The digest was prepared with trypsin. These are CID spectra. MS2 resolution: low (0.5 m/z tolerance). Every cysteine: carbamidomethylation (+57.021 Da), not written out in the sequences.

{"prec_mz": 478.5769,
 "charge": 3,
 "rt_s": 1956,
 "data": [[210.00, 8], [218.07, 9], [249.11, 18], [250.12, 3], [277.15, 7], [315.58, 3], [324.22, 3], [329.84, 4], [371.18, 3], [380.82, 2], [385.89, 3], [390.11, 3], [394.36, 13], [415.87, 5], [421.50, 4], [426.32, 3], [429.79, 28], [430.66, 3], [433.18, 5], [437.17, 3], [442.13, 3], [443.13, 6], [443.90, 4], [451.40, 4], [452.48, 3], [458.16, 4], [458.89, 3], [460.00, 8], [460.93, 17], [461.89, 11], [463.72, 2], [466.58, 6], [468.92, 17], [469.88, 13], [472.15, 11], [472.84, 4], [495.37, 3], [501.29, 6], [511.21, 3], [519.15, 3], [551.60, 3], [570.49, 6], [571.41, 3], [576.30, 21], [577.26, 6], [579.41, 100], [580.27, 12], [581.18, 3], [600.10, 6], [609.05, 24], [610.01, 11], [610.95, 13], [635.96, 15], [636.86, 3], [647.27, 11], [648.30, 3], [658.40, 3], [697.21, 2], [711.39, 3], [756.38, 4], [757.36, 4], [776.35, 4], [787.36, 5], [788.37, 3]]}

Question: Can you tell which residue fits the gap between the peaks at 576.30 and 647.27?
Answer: The interval measures 70.97 and matches alanine (A), residue mass 71.04.

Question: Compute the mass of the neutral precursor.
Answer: In daltons, 1432.709, from (m/z − 1.00728) × 3.

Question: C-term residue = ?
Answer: Lysine, K.

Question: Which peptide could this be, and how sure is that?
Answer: YIRPQEAGWDAK
How sure: very high, 99%

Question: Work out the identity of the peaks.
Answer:
y2+ 218.07
a2+ 249.11
b2+ 277.15
b6++ 394.36
b7++ 429.79
b3+ 433.18
y4+ 519.15
y5+ 576.30
y5+ iso1 577.26
y10++ 579.41
b10++ 609.05
y6+ 647.27
y6+ iso1 648.30
b5+ 658.40
y7+ 776.35
b6+ 787.36
b6+ iso1 788.37

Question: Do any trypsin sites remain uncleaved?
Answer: Missed cleavages: none.